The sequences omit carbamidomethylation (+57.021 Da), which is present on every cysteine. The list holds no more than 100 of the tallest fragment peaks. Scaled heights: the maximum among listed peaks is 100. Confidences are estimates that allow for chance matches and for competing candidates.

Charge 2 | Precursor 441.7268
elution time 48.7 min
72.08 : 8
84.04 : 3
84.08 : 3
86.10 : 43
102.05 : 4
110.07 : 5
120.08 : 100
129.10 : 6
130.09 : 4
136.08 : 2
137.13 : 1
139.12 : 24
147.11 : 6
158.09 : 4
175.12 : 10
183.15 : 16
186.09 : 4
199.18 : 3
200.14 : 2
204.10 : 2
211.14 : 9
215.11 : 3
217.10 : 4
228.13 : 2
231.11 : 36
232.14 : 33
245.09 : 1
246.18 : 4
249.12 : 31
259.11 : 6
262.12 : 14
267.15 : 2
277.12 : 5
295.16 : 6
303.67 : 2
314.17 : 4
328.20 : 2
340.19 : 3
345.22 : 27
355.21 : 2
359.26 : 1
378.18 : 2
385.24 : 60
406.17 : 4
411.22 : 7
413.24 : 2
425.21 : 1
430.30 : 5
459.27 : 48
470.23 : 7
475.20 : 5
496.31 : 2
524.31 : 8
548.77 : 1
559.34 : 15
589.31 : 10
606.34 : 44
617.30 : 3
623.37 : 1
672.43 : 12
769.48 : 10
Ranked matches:
#1 EFFNLGR, 99%
PTMs: none | Theoretical neutral mass: 881.4396 Da | Precursor mass error: -0.6 ppm | Measured neutral mass: 881.439 Da | Order taken from the database: E1-F2
Assignments: imm E-H2O 84.04, imm L/I 86.10, a1 102.05, imm F 120.08, y1-NH3 158.09, y1 175.12, int NL-CO 200.14, y2-NH3 215.11, int NL 228.13, y2 232.14, a2 249.12, b2-H2O 259.11, int FN 262.12, b2 277.12, y5-NH3++ 295.16, y5++ 303.67, y3-NH3 328.20, y3 345.22, b3-H2O 406.17, y4 459.27, y5-NH3 589.31, y5 606.34

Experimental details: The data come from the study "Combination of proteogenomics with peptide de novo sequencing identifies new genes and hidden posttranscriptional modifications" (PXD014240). The sample was prepared from Sordaria macrospora. Enzymatic digestion was performed using trypsin.